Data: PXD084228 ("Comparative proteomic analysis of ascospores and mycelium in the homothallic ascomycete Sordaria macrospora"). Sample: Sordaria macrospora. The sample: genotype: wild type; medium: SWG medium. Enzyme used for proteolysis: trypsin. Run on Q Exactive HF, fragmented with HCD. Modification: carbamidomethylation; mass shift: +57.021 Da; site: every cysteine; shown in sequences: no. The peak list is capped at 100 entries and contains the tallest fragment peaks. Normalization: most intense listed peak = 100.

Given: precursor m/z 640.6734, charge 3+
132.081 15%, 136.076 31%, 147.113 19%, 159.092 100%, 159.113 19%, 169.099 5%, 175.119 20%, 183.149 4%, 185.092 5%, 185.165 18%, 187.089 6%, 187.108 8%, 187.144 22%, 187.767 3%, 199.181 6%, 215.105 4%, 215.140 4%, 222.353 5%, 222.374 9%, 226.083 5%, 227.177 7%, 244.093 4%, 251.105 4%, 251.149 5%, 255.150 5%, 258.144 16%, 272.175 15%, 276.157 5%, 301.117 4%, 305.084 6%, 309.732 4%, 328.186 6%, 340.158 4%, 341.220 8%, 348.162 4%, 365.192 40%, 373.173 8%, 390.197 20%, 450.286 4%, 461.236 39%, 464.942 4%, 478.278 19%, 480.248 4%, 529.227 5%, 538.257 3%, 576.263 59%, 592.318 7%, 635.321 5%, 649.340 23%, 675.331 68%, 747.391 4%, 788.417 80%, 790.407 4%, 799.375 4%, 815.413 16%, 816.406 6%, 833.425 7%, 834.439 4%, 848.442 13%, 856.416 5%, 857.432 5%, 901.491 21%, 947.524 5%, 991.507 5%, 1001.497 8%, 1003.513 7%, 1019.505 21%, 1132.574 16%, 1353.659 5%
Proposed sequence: LNHINGPSWLIVDANEK, probability 0.99
Mass error: +4.3 ppm; Share of listed intensity explained: 71%; Backbone bonds with an ion: 13 of 16; Source protein: Amine oxidase domain-containing protein (SMACR_02507, A0A8S8ZV60); Position in protein: 24-40; Measured neutral mass: 1918.998 Da; Residues whose order the peaks leave open: L1-H3, P7-S8
Matched peaks:
mz,ion
147.113,y1
159.092,immonium W
185.092,PS internal
187.089,y3-NH3++
187.108,VD-CO internal
199.181,LI-CO internal
215.105,VD internal
226.083,NE-H2O internal
227.177,LI internal
244.093,NE internal
251.149,HI internal
258.144,y2-H2O
276.157,y2
301.117,DAN internal
328.186,IVD internal
348.162,b3-NH3
365.192,b3
373.173,y3-NH3
390.197,y3
450.286,a4
461.236,y4
478.278,b4
576.263,y5
592.318,b5
649.340,b6
675.331,y6
788.417,y7
815.413,b8-H2O
816.406,b8-NH3
833.425,b8
901.491,y8
991.507,a9
1001.497,b9-H2O
1019.505,b9
1132.574,b10